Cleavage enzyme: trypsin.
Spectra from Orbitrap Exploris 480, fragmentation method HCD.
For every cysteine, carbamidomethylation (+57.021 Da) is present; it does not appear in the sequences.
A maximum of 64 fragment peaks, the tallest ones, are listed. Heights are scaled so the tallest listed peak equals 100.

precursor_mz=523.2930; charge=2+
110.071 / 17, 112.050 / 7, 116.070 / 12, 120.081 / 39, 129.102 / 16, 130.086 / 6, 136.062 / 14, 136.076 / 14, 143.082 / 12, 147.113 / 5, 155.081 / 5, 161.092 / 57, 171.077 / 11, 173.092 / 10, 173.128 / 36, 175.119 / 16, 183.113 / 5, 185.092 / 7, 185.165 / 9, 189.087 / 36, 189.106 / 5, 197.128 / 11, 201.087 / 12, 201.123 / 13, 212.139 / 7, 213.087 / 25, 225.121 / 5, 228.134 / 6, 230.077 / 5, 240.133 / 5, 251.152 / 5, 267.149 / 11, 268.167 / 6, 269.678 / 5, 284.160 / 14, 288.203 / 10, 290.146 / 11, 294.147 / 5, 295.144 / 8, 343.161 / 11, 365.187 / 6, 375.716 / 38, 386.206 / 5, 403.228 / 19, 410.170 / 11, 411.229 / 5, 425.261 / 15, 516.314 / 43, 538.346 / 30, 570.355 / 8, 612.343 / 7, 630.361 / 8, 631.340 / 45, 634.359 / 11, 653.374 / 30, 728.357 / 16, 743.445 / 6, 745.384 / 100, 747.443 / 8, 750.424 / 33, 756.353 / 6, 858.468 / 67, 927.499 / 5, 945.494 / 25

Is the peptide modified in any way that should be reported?
Yes. On the peptide: cyclisation to pyroglutamate on the N-terminus.

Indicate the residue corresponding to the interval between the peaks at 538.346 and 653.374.
For a gap of 115.028, the match is aspartate (D), with residue mass 115.027.

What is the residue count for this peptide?
Residue count: 9.

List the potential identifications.
(pyro)-QLAPDLHIR
Certainty: confident
Next best: -

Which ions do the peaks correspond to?
175.119 y1; 288.203 y2; 425.261 y3; 538.346 y4; 269.678 y4(2+); 653.374 y5; 750.424 y6; 375.716 y6(2+); 225.121 b2; 197.128 a2; 268.167 a3; 110.071 immonium H
Probable second peptide in the scan: TSLNDLLRD, charge 2, m/z 523.78; its peaks: 189.087 b2; 290.146 y2; 403.228 y3; 516.314 y4; 631.340 y5; 745.384 y6; 858.468 y7; 945.494 y8